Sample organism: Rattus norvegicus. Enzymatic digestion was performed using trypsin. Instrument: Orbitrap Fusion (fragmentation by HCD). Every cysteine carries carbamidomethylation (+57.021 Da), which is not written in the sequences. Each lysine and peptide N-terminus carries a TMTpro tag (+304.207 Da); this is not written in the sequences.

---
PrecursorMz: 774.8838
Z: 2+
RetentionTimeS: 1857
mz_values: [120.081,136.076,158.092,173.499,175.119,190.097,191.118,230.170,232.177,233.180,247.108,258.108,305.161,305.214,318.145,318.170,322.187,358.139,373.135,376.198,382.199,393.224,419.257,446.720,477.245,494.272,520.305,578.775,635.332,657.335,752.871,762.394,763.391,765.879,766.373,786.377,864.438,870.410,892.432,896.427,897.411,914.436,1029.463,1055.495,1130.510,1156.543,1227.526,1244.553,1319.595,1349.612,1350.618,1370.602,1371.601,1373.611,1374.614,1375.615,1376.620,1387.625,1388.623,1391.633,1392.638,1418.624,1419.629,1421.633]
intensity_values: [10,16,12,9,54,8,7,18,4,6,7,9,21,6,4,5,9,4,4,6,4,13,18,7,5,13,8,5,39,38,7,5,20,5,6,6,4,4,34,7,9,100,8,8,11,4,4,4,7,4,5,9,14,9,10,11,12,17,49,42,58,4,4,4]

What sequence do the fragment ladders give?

Precursor neutral mass is 1547.753 Da (m/z 774.8838, charge state 2+).

y series read C-terminus first; origin at water plus a proton (19.018):
y1 175.119: +156.101 = R
y2 322.187: +147.068 = F
y3 393.224: +71.037 = A
y4 494.272: +101.048 = T
y5 657.335: +163.063 = Y
y6 786.377: +129.042 = E
y7 914.436: +128.059 = Q
y8 1029.463: +115.027 = D
y9 1130.510: +101.047 = T
What is left from the last y ion to MH+: 418.25 = N with the terminal +304.21

Reading from the N-terminal end, the b series starts at a proton (1.007):
b1 419.257: +418.250 = N with the terminal +304.21
b2 520.305: +101.048 = T
b3 635.332: +115.027 = D
b4 763.391: +128.059 = Q
b5 892.432: +129.041 = E
b6 1055.495: +163.063 = Y
b7 1156.543: +101.048 = T
What remains between the final b ion and the whole peptide (MH+, less water)? 374.21 = an unresolved gap

This spectrum was matched to NTDQEYTAFR, which has a computed mass of 1547.754 Da.

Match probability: 99%
Peak labels:
- 175.119: y1
- 322.187: y2
- 393.224: y3
- 494.272: y4
- 657.335: y5
- 786.377: y6
- 914.436: y7
- 1029.463: y8
- 1130.510: y9
- 419.257: b1
- 520.305: b2
- 635.332: b3
- 763.391: b4
- 892.432: b5
- 1055.495: b6
- 1156.543: b7
- 158.092: y1-17
- 305.161: y2-17
- 376.198: y3-17
- 477.245: y4-17
- 896.427: y7-18
- 897.411: y7-17
- 864.438: a5
- 765.879: precursor-18^2+
- 766.373: precursor-17^2+
- 258.108: int QE
- 373.135: int DQE
- 120.081: imm(F)
- 136.076: imm(Y)
- 305.214: whole tag